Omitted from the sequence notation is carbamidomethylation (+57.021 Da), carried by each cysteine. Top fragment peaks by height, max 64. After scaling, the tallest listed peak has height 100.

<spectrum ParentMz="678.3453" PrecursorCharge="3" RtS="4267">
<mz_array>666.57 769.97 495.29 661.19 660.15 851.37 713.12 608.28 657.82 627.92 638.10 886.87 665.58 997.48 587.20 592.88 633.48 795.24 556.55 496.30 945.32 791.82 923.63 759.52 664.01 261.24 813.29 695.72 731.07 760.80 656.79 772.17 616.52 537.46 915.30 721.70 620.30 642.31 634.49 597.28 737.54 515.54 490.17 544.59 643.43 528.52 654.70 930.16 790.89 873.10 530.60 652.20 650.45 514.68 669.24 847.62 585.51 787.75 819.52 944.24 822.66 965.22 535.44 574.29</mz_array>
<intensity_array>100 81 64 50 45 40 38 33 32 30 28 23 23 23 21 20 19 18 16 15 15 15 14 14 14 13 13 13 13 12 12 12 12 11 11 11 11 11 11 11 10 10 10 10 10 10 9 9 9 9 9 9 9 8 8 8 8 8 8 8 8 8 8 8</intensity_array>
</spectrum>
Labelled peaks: 261.24 (y2 +NK), 495.29 (y4 +YA), 608.28 (y5 +L), 923.63 (y8 +SDL), 945.32 (y16^2), 574.29 (b6), 997.48 (b9 +IYF), 656.79 (b12^2 +ISD), 713.12 (b13^2 +L), 769.97 (b14^2 +L), 851.37 (b15^2 +Y), 886.87 (b16^2 +A), 944.24 (b17^2 +N), 496.30 (y4 iso1)
Call: GSSDNIIYFISDLLYANK 0.90
Elemental formula: C93H141N21O30; Precursor error: -0.6 ppm; Explained intensity: 33%; Cleavages seen: 10 of 17; Observed mass: 2032.014 Da; Stretches of unproven order: G1-S2, S3-I6, I7-F9, S11-D12

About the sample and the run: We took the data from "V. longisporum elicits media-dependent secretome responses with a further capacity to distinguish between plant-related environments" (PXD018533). The sample was obtained from Verticillium longisporum. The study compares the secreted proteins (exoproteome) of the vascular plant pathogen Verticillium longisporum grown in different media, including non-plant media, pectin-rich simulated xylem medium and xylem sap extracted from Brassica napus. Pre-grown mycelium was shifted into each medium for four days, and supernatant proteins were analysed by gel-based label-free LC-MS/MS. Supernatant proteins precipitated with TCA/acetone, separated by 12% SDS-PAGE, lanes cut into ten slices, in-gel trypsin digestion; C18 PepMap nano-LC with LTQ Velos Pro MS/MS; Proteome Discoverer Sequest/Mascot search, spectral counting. Recorded for this sample: strain: Vl43; material: culture supernatant (exoproteome); medium: simulated xylem medium; time: 4 days in test medium after 4 days pre-culture. Peptides were generated by digestion with trypsin. MS2 spectra: CID, acquired on LTQ Orbitrap Velos. Low-resolution MS/MS; allow 0.5 m/z on fragment masses.